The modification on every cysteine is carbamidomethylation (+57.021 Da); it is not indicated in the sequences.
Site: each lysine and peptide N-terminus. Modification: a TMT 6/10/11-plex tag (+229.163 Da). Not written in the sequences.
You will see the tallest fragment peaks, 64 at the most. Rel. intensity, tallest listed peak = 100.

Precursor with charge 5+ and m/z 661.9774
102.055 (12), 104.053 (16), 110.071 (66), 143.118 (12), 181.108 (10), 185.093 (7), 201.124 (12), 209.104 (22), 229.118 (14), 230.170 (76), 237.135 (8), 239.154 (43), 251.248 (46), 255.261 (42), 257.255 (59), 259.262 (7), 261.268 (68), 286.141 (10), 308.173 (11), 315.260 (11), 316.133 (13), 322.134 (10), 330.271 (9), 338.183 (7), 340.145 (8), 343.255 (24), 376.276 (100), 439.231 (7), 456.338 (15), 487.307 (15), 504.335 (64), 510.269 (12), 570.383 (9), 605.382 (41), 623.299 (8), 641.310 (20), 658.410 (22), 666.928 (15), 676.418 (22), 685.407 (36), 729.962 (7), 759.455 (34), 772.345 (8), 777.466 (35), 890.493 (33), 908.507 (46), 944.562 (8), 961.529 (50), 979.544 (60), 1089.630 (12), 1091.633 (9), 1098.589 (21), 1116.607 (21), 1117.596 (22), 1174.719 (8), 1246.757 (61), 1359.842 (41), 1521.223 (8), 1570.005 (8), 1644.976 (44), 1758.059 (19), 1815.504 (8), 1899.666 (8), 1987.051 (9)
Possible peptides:
1) IINDKFGIVEGLMTTVHAMTATQK	firm, 99%
Chemical formula: C139[13C]12H252N33[15N]3O41S2
Monoisotopic mass: 3304.8496 Da
Matched intensity: 70%
Bonds covered: 17 of 23
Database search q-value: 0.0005
Neutral mass: 3304.851 Da
Fragment annotation:
376.28 → y1
504.34 → y2
605.38 → y3
676.42 → y4
777.47 → y5
908.51 → y6
979.54 → y7
1116.61 → y8
343.26 → b1
456.34 → b2
570.38 → b3
685.41 → b4
1246.76 → b7
1359.84 → b8
729.96 → b9++
1644.98 → b11
1758.06 → b12
487.31 → y2-NH3
658.41 → y4-H2O
759.46 → y5-H2O
890.49 → y6-H2O
961.53 → y7-H2O
1098.59 → y8-H2O
315.26 → a1
181.11 → HA-CO internal
201.12 → TV internal
209.10 → HA internal
229.12 → VE internal
237.14 → VH internal
286.14 → VEG internal
308.17 → VHA internal
338.18 → TVH internal
340.15 → HAM internal
439.23 → TTVH internal
102.06 → imm(E)
104.05 → imm(M)
110.07 → imm(H)
230.17 → whole tag

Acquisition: The material is from Mytilus galloprovincialis. Conditions of this sample: run type: fraction series; material: gills; mixed conditions: control, solvent control (acetone) and TDCPP 10 µg/L at 7 and 28 days; extract: high pH reversed-phase peptide fraction; fraction: fraction 8. The protein sample was treated with trypsin for digestion. The instrument in this experiment was LTQ Orbitrap Elite.